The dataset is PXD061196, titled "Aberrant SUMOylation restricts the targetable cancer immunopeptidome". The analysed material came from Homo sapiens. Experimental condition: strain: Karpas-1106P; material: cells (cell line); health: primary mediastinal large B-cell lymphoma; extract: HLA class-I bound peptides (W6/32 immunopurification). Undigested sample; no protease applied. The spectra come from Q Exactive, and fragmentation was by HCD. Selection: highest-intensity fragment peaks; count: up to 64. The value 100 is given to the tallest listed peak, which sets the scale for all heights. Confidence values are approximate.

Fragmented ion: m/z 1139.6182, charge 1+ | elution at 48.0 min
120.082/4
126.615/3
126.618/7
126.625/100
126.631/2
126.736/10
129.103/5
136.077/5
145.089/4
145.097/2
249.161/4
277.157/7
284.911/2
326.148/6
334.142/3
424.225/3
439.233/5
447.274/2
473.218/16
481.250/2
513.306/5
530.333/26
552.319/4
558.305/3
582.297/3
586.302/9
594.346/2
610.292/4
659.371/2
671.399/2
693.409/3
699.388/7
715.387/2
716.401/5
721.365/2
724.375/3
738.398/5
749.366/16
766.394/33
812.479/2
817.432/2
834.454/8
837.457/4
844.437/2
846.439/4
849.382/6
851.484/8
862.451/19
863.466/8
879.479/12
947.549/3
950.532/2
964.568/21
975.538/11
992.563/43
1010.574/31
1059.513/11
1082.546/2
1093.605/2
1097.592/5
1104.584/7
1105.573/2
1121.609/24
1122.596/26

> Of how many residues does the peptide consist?
It contains 9 residues.

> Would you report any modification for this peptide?
The answer is no.

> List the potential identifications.
1. YLFGERLLE: 99%

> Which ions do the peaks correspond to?
y4+ (530.333), y5+ (659.371), y6+ (716.401), y7+ (863.466), b2+ (277.157), b3+ (424.225), b4+ (481.250), b5+ (610.292), b6+ (766.394), b7+ (879.479), b8+ (992.563), y4-NH3+ (513.306), y7-NH3+ (846.439), b6-NH3+ (749.366), b7-NH3+ (862.451), b8-NH3+ (975.538), a2+ (249.161), a5+ (582.297), a6+ (738.398), a7+ (851.484), a8+ (964.568), precursor-H2O+ (1121.609), precursor-NH3+ (1122.596), internal FGE (334.142), F immonium (120.082), Y immonium (136.077)

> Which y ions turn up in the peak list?
y4, y5, y6 and y7.